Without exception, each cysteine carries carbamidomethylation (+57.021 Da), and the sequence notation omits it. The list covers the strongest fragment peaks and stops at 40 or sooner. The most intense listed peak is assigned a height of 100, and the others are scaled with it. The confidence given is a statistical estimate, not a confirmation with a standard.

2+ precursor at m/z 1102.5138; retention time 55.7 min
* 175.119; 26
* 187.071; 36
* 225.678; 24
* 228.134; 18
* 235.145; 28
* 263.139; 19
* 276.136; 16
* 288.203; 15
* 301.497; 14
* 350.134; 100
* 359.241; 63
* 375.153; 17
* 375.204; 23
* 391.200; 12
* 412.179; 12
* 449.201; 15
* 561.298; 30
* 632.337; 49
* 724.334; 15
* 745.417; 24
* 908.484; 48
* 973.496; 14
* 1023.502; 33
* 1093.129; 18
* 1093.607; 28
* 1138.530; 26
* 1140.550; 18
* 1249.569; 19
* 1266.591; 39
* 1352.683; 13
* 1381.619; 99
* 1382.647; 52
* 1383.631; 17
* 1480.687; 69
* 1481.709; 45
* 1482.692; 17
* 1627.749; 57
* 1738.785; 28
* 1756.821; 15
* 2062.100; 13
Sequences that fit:
  GEYVQFVDQDDYLASDALR | almost certain, 99%
Chemical formula: C97H142N24O35
Monoisotopic mass: 2203.0069 Da
Error: +2.8 ppm
Matched intensity: 73%
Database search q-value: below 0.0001
Precursor neutral mass: 2203.013 Da
Residues the ladder does not order: G1-E2, S15-D16
Annotation: y1+ at 175.119, y2+ at 288.203, y3+ at 359.241, y5+ at 561.298, y6+ at 632.337, y7+ at 745.417, y8+ at 908.484, y9+ at 1023.502, y10+ at 1138.530, y11+ at 1266.591, y12+ at 1381.619, y13+ at 1480.687, y14+ at 1627.749, b2+ at 187.071, b3+ at 350.134, b4+ at 449.201, b6+ at 724.334, y11-NH3+ at 1249.569, y15-NH3+ at 1738.785, int. VQ at 228.134, int. YV-CO at 235.145, int. YV at 263.139, int. QF at 276.136, int. VQF at 375.204

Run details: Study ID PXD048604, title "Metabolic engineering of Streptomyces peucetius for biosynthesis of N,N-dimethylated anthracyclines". The origin of the sample is Streptomyces peucetius subsp. caesius. The digesting enzyme was trypsin. Instrument: Q Exactive HF (fragmentation by HCD).